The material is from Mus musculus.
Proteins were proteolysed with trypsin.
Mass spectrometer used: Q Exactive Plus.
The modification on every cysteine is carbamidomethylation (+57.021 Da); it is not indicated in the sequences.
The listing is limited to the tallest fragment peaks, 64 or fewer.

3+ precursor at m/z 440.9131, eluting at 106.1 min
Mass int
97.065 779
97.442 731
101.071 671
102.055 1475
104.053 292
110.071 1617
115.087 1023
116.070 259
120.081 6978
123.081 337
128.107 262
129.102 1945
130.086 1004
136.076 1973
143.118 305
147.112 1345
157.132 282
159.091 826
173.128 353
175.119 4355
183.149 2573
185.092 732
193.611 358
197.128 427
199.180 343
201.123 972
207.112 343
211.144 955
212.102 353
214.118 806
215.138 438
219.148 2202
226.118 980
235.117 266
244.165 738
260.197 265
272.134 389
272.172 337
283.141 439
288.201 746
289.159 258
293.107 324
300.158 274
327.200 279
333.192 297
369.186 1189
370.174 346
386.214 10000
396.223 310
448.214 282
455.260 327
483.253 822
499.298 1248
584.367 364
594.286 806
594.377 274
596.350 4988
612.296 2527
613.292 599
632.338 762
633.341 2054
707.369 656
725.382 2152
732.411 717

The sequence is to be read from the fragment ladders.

The precursor sits at m/z 440.9131 with charge 3+, so the neutral mass is 1319.717 Da.

The y ions, taken from the C-terminus, build up from water plus a proton (19.018):
y1 175.119: +156.101 = R
y2 289.159: +114.040 = N
y3 386.214: +97.055 = P
y4 499.298: +113.084 = L/I
y5 596.350: +97.052 = P
Going from the last y ion to the whole peptide (MH+): 724.37 = an open gap

b series | from N-terminus | start H+ (1.007):
b2 185.092: +184.085 = a mass that would fit P + S
b4 370.174: +185.082 = a mass that would fit A + N, or G + Q
b5 483.253: +113.079 = L/I
b6 612.296: +129.043 = E
b7 725.382: +113.086 = L/I

So far the sequence reads {184.085}{185.082}LELPLPNR, with masses in place of the unread parts. Read L as L or I.

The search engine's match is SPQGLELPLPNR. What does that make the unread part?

Gap 184.085 -> SP (184.085)
Gap 185.082 -> QG (185.080)
Its calculated mass is 1319.720 Da, and the precursor gives 1319.717.

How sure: high, 99%
Explained peaks:
175.119  y1
289.159  y2
386.214  y3
193.611  y3^2
499.298  y4
596.350  y5
185.092  b2
370.174  b4
483.253  b5
612.296  b6
725.382  b7
272.134  y2-NH3
369.186  y3-NH3
594.286  b6-H2O
707.369  b7-H2O
455.260  a5
183.149  LP-CO internal
211.144  LP internal
212.102  PN internal
226.118  PQ internal
283.141  PQG internal
396.223  PQGL internal
101.071  immonium Q
102.055  immonium E